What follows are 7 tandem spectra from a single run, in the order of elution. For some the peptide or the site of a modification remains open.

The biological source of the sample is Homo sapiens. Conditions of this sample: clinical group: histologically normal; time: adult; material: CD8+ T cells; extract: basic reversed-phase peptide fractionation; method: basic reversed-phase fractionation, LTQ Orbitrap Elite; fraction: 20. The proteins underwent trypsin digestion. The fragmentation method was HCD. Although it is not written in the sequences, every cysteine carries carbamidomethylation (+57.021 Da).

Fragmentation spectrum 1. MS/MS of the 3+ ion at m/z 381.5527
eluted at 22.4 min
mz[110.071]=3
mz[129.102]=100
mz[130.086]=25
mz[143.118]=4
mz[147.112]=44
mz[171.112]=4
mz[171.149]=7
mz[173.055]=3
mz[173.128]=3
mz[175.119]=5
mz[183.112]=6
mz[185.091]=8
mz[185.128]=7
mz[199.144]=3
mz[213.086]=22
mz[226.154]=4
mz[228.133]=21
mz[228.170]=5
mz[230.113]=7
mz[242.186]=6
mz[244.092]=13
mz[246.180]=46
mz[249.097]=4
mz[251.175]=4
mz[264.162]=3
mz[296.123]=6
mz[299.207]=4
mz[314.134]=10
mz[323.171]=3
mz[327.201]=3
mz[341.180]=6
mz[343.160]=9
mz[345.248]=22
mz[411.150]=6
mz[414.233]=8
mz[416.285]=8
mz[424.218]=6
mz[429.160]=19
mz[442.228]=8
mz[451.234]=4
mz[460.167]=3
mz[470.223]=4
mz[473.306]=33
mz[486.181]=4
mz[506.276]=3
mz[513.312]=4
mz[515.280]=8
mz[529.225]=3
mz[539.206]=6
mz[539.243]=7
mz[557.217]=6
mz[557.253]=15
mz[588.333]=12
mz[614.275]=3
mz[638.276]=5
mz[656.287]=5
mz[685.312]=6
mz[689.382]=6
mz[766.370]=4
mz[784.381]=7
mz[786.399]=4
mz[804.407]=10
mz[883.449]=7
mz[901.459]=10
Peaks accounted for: 147.11 [y1+ +K], 246.18 [y2+ +V], 345.25 [y3+ +V], 173.13 [y3++], 416.29 [y4+ +A], 473.31 [y5+ +G], 588.33 [y6+ +N(deam)], 689.38 [y7+ +T], 804.41 [y8+ +D], 901.46 [y9+ +P], 451.23 [y9++], 515.28 [y10++ +K], 242.19 [b2+ +IK], 129.10 [y1-H2O+], 130.09 [y1-NH3+], 228.17 [y2-H2O+], 786.40 [y8-H2O+], 883.45 [y9-H2O+], 442.23 [y9-H2O++], 506.28 [y10-H2O++], 228.13 [int(GAV)], 244.09 [int(N(deam)GA)], 296.12 [int(PDT-H2O)], 314.13 [int(PDT)], 327.20 [int(GAVV)], 341.18 [int(KPD)], 343.16 [int(N(deam)GAV)], 429.16 [int(PDTN(deam))], 486.18 [int(PDTN(deam)G)], 557.22 [int(PDTN(deam)GA)]
Rank 1: IKPDTN(deam)GAVVK (0.99)
Molecular formula: C50H87N13O17; Calculated mass: 1141.6343 Da; Cleavages seen: 10 of 10; Neutral mass: 1141.636 Da; Residues the ladder does not order: none

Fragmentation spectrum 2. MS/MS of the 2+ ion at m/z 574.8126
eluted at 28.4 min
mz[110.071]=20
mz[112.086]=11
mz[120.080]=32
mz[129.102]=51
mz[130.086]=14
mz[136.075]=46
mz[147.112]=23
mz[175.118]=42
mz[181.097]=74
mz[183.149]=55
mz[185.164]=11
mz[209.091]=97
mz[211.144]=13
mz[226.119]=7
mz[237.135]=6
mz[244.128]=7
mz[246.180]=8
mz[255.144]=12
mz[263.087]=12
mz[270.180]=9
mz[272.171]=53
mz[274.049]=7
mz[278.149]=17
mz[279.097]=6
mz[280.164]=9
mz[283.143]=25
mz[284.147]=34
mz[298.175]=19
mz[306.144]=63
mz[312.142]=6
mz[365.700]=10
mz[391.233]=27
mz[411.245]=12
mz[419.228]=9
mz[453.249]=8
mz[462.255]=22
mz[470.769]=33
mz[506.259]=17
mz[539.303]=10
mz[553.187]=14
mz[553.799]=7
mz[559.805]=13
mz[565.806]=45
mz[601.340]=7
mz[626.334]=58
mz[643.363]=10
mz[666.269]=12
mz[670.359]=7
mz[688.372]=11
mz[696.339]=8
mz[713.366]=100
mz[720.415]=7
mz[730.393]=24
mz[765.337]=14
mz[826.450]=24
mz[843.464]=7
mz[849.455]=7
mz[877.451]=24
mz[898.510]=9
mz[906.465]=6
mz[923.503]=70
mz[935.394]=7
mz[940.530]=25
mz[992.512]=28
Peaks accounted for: 175.12 [y1+ +R], 272.17 [y2+ +P], 643.36 [y5+ +SQR], 730.39 [y6+ +S], 365.70 [y6++], 940.53 [y8+ +PL], 470.77 [y8++], 209.09 [b2+ +(pyro)-QP], 306.14 [b3+ +P], 419.23 [b4+ +L], 506.26 [b5+ +S], 877.45 [b8+ +SQR], 255.14 [y2-NH3+], 411.25 [y3-NH3+], 539.30 [y4-NH3+], 626.33 [y5-NH3+], 713.37 [y6-NH3+], 826.45 [y7-NH3+], 923.50 [y8-NH3+], 462.26 [y8-NH3++], 181.10 [a2+], 278.15 [a3+], 391.23 [a4+], 849.46 [a8+], 565.81 [precursor-H2O++], 183.15 [int(PL-CO)], 211.14 [int(PL)], 280.16 [int(PLS-H2O)], 298.18 [int(PLS)], 112.09 [imm R-NH3]
Rank 1: (pyro)-QPPLSSQRPR (0.99)
Molecular formula: C49H81N17O15; Calculated mass: 1147.6098 Da; Cleavages seen: 6 of 9; Neutral mass: 1147.611 Da; Residues the ladder does not order: Q1-P2, S6-R8

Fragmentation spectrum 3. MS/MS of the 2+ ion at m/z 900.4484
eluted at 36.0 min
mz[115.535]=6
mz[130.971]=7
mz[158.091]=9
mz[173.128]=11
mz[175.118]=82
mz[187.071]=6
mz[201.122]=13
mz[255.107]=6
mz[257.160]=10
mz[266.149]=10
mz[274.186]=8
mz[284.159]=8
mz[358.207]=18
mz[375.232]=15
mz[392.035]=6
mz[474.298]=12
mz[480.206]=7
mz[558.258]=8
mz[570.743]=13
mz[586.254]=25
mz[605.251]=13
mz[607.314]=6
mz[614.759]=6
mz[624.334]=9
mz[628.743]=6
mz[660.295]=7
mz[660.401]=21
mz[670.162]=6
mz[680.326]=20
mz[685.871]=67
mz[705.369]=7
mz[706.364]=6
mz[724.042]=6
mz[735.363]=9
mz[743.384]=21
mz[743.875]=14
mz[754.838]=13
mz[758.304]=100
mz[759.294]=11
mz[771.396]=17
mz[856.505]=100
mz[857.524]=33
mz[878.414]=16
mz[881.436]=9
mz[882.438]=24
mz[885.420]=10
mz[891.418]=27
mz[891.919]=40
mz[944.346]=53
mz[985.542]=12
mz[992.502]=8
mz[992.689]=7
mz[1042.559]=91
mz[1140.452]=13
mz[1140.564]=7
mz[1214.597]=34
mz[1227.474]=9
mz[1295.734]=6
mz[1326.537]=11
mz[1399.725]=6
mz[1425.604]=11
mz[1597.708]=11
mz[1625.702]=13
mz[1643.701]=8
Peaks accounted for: 175.12 [y1+ +R], 274.19 [y2+ +V], 375.23 [y3+ +T], 474.30 [y4+ +V], 660.40 [y6+ +SV], 685.87 [y13++], 743.38 [y14++ +D], 586.25 [b6+], 758.30 [b8+ +GD], 570.74 [b12++], 257.16 [y2-NH3+], 358.21 [y3-NH3+], 158.09 [a3+], 558.26 [a6+], 266.15 [int(PVS-H2O)], 284.16 [int(PVS)]
Rank 1: AGGEDRGDGEPVSVVTVR (0.99)
Molecular formula: C73H122N24O29; Calculated mass: 1798.8810 Da; Cleavages seen: 9 of 17; Neutral mass: 1798.882 Da; Residues the ladder does not order: A1-E4, G7-D8, G9-V12, S13-V14

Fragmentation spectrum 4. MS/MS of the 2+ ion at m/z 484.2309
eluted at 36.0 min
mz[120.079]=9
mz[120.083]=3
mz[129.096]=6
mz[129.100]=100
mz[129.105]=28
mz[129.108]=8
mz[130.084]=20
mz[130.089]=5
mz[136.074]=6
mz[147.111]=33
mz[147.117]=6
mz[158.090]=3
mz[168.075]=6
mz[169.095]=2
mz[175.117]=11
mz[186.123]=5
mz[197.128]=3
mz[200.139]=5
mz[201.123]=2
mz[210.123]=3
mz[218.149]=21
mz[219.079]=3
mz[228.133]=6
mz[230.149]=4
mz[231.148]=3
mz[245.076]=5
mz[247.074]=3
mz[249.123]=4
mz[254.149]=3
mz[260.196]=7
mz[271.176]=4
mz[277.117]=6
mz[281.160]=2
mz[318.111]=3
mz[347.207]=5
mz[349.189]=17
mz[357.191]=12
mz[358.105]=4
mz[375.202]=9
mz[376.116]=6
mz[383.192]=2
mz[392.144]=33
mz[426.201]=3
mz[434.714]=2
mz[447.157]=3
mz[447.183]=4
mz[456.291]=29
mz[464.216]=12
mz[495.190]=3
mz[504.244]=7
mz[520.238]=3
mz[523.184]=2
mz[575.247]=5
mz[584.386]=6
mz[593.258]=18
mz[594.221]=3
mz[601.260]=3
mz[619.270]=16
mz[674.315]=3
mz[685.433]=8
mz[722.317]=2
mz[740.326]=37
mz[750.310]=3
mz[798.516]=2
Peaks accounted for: 147.11 [y1+ +K], 218.15 [y2+ +A], 349.19 [y3+ +M], 464.22 [y4+ +D], 593.26 [y5+ +E], 740.33 [y6+ +F], 434.71 [y7++ +K], 228.13 [b2+ +(ac)-GK], 375.20 [b3+ +F], 504.24 [b4+ +E], 619.27 [b5+ +D], 750.31 [b6+ +M], 129.10 [y1-H2O+], 130.08 [y1-NH3+], 201.12 [y2-NH3+], 575.25 [y5-H2O+], 722.32 [y6-H2O+], 426.20 [y7-NH3++], 210.12 [b2-H2O+], 357.19 [b3-H2O+], 601.26 [b5-H2O+], 200.14 [a2+], 347.21 [a3+], 219.08 [int(DM-CO)], 245.08 [int(ED)], 247.07 [int(DM)], 249.12 [int(FE-CO)], 277.12 [int(FE)], 318.11 [int(DMA)], 358.11 [int(EDM-H2O)], 376.12 [int(EDM)], 392.14 [int(FED)], 520.24 [int(KFED)], 523.18 [int(FEDM)], 120.08 [imm F]
Rank 1: (ac)-GKFEDMAK (0.99)
Molecular formula: C42H66N10O14S; Calculated mass: 966.4481 Da; Cleavages seen: 7 of 7; Neutral mass: 966.447 Da; Residues the ladder does not order: none

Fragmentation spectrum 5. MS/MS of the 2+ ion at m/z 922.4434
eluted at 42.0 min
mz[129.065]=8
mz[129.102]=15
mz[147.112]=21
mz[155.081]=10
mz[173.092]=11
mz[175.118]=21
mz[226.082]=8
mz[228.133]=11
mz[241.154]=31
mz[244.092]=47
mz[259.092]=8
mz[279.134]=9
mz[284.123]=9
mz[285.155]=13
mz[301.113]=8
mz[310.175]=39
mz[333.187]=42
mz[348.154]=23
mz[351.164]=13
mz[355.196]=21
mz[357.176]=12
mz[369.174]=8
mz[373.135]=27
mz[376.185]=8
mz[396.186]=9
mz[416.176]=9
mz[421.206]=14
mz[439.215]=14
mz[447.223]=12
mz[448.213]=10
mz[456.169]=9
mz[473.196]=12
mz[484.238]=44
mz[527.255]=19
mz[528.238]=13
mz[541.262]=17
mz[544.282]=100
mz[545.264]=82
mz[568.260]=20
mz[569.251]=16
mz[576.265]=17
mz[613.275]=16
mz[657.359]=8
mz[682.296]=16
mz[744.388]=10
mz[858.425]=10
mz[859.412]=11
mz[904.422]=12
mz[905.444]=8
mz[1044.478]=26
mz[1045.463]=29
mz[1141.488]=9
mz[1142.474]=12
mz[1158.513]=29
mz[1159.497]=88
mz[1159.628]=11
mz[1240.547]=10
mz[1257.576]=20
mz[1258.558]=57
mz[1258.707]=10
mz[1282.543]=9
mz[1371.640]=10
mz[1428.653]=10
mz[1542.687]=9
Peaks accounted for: 175.12 [y1+ +R], 333.19 [y3+ +GT], 447.22 [y4+ +N], 544.28 [y5+ +P], 657.36 [y6+ +I], 744.39 [y7+ +S], 173.09 [b2+ +AT], 416.18 [b4+ +EN], 473.20 [b5+ +G], 527.26 [y5-NH3+], 155.08 [b2-H2O+], 284.12 [b3-H2O+], 456.17 [b5-NH3+], 569.25 [b6-NH3+], 285.16 [int(NGL)], 301.11 [int(ENG)]
Rank 1: ATENGLVN(deam)GENSIPNGTR (0.65); ATENGLVNGENSIPN(deam)GTR (0.25); ATENGLVNGEN(deam)SIPNGTR (0.10)
Same sequence; the site is what is uncertain.
Neutral mass: 1842.872 Da

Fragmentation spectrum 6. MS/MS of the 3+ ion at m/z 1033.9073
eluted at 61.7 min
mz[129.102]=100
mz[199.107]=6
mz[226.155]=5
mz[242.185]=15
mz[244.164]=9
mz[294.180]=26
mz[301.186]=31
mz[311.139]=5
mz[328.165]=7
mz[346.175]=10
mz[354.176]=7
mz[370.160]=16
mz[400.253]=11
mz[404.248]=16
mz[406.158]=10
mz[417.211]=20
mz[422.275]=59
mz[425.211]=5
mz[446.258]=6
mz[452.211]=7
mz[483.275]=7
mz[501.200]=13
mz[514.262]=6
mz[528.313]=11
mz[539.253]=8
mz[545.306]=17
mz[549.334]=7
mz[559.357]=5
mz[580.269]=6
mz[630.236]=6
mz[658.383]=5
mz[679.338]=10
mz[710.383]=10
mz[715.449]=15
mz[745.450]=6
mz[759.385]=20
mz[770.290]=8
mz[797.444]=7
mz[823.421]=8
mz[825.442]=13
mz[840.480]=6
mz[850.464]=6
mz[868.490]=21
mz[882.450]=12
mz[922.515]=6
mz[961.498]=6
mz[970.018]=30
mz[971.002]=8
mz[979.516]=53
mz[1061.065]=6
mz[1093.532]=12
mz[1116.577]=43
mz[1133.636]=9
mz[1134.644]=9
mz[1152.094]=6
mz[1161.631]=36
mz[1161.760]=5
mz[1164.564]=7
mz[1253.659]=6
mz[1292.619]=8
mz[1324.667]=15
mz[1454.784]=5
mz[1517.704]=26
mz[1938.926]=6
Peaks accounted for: 244.16 [y2+ +PK], 301.19 [y3+ +G], 400.25 [y4+ +V], 528.31 [y6+ +GA], 825.44 [y9+ +PAE], 979.52 [y11+ +PG], 759.39 [y18++], 970.02 [y22++], 549.33 [b5+], 797.44 [b7+ +TF], 868.49 [b8+ +A], 483.28 [b9++ +P], 129.10 [y1-H2O+], 226.16 [y2-H2O+], 710.38 [y8-H2O+], 961.50 [y11-H2O+], 294.18 [int(PPV)], 328.17 [int(PTF-H2O)], 346.18 [int(PTF)], 354.18 [int(AANP)], 417.21 [int(PTFA)], 422.28 [int(PPVK)], 425.21 [int(PGAGAA)], 452.21 [int(PGPAE)], 514.26 [int(PTFAP)]
Rank 1: (pyro)-QVIKPTFAPPVPPVKPGAGAANPGPAEGAVGPK (0.90)
Molecular formula: C144H227N37O39; Calculated mass: 3098.6917 Da; Cleavages seen: 12 of 32; Neutral mass: 3098.700 Da; Residues the ladder does not order: Q1-P5, T6-F7, P10-V11, P12-K15, P16-N22, P23-G24, P25-E27, G28-A29, P32-K33

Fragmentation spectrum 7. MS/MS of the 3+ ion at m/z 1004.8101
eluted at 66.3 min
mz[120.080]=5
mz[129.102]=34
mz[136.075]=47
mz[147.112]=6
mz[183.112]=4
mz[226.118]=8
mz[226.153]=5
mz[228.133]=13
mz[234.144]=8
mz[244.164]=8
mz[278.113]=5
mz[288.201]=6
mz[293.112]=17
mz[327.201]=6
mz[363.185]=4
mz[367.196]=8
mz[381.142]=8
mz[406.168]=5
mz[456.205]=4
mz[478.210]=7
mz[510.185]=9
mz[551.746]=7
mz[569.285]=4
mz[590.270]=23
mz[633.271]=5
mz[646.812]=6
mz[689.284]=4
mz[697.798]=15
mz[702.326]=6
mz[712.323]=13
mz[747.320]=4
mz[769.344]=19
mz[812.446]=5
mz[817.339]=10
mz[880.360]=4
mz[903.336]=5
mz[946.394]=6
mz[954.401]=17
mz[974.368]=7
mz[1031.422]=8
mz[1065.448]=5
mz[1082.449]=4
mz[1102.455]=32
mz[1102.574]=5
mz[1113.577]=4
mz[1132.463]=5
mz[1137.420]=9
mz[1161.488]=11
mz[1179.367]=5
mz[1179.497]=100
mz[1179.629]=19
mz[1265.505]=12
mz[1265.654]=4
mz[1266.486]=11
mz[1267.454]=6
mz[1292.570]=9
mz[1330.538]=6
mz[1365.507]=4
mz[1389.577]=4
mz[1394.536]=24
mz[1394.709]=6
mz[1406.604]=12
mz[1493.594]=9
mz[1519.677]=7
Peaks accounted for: 147.11 [y1+ +K], 234.14 [y2+ +S], 363.19 [y3+ +E], 478.21 [y4+ +D], 712.32 [y6+ +PH], 769.34 [y7+ +G], 590.27 [y11++], 646.81 [y12++ +L], 226.15 [b2+ +KP], 551.75 [b10++], 633.27 [b11++ +Y], 697.80 [b12++ +E], 129.10 [y1-H2O+], 1065.45 [y10-NH3+], 689.28 [b12-NH3++], 327.20 [int(VLN)], 136.08 [imm Y]
Rank 1: KPPMM(ox)SIDDAYEVLNLPQGQGPHDESK (0.50); KPPM(ox)MSIDDAYEVLNLPQGQGPHDESK (0.40)
Same sequence; the site is what is uncertain.
Neutral mass: 3011.408 Da